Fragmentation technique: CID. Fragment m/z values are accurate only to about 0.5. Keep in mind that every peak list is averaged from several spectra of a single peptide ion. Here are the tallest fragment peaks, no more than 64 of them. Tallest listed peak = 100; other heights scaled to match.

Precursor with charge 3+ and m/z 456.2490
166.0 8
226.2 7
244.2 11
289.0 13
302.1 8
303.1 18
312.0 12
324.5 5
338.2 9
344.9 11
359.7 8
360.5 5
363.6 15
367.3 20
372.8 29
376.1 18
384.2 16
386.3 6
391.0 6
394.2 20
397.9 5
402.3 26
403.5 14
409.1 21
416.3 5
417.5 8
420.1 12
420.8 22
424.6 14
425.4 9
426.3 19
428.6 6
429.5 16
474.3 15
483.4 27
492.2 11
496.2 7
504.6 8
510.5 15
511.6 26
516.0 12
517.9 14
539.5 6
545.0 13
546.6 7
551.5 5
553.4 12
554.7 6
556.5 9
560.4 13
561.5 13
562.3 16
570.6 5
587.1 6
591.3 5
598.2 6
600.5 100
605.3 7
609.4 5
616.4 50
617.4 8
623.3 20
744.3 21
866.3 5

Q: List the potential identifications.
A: HSIATLQDVGTPK, probability 99%

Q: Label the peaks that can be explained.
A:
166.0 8 n/a
226.2 7 y2-18
244.2 11 y2
289.0 13 n/a
302.1 8 n/a
303.1 18 n/a
312.0 12 n/a
324.5 5 n/a
338.2 9 b3
344.9 11 n/a
359.7 8 n/a
360.5 5 n/a
363.6 15 n/a
367.3 20 n/a
372.8 29 y7^2+
376.1 18 b7^2+
384.2 16 y4-18
386.3 6 n/a
391.0 6 n/a
394.2 20 n/a
397.9 5 n/a
402.3 26 y4
403.5 14 n/a
409.1 21 b4
416.3 5 n/a
417.5 8 n/a
420.1 12 n/a
420.8 22 n/a
424.6 14 n/a
425.4 9 n/a
426.3 19 n/a
428.6 6 n/a
429.5 16 y8^2+
474.3 15 n/a
483.4 27 n/a
492.2 11 b5-18
496.2 7 n/a
504.6 8 n/a
510.5 15 n/a
511.6 26 n/a
516.0 12 n/a
517.9 14 n/a
539.5 6 n/a
545.0 13 n/a
546.6 7 n/a
551.5 5 n/a
553.4 12 b11-18^2+
554.7 6 n/a
556.5 9 n/a
560.4 13 n/a
561.5 13 n/a
562.3 16 b11^2+
570.6 5 n/a
587.1 6 n/a
591.3 5 n/a
598.2 6 n/a
600.5 100 n/a
605.3 7 b6-18
609.4 5 n/a
616.4 50 y6
617.4 8 y6 isotope
623.3 20 b6
744.3 21 y7
866.3 5 b8

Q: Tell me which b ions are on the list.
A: b3, b4, b6, b7, b8 and b11.

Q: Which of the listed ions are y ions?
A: y2, y4, y6, y7 and y8.

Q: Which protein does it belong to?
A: tRNA threonylcarbamoyladenosine dehydratase (tcd1, O13861), residues 152 to 164.